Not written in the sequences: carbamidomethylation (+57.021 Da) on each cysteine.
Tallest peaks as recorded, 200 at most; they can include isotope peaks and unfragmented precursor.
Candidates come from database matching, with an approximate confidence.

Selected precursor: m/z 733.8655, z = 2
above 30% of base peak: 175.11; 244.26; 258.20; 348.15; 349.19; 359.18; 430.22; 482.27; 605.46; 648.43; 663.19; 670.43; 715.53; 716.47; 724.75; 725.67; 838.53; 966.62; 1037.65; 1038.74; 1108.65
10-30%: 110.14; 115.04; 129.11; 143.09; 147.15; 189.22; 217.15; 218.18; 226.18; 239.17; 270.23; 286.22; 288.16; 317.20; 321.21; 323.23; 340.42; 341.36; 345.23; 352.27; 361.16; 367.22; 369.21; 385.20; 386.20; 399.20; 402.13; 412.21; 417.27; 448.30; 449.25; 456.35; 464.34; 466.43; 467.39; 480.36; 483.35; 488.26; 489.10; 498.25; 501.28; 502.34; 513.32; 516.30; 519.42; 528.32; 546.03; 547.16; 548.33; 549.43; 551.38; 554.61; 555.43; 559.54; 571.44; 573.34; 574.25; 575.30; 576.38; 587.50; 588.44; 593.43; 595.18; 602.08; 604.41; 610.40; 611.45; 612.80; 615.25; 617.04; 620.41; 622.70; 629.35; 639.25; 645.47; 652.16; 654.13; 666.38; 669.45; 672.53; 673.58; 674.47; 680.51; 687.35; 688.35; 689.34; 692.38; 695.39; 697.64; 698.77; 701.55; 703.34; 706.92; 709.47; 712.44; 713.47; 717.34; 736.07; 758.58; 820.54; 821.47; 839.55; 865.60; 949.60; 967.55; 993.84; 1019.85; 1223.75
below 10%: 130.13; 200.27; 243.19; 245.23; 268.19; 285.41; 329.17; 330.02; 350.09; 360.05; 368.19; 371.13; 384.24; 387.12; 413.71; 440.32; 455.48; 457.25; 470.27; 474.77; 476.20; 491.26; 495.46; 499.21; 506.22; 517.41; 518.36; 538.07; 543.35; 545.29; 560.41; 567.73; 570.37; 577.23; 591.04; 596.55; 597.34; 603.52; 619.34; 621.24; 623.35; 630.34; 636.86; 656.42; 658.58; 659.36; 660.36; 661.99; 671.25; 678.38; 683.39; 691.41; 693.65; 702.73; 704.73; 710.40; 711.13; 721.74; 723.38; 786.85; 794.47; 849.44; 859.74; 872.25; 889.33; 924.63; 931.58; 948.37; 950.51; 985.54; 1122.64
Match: AADTAAQEVQHTPK, probability 99%
PTMs: none
Chemical formula: C61H99N19O23
Calculated mass: 1465.7161 Da
Taxon: Toxoplasma gondii
Observed mass: 1465.716 Da
Annotated peaks: 110.14 is immonium H; 143.09 is b2; 147.15 is y1; 244.26 is y2; 258.20 is b3; 345.23 is y3; 359.18 is b4; 360.05 is b4 13C; 412.21 is b5-H2O; 430.22 is b5; 464.34 is y4-H2O; 482.27 is y4; 501.28 is b6; 605.46 is y11(2+); 610.40 is y5; 629.35 is b7; 630.34 is b7 13C; 663.19 is y12(2+); 709.47 is y6; 710.40 is y6 13C; 724.75 is p-H2O(2+); 838.53 is y7; 839.55 is y7 13C; 966.62 is y8; 985.54 is b10; 1037.65 is y9; 1038.74 is y9 13C; 1108.65 is y10; 1122.64 is b11

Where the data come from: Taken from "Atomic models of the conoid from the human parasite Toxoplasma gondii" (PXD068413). Sample from Toxoplasma gondii. Digestion enzyme: trypsin. Note that the instrument was Orbitrap Eclipse. Fragments were measured at unit resolution, so match them within 0.5 m/z.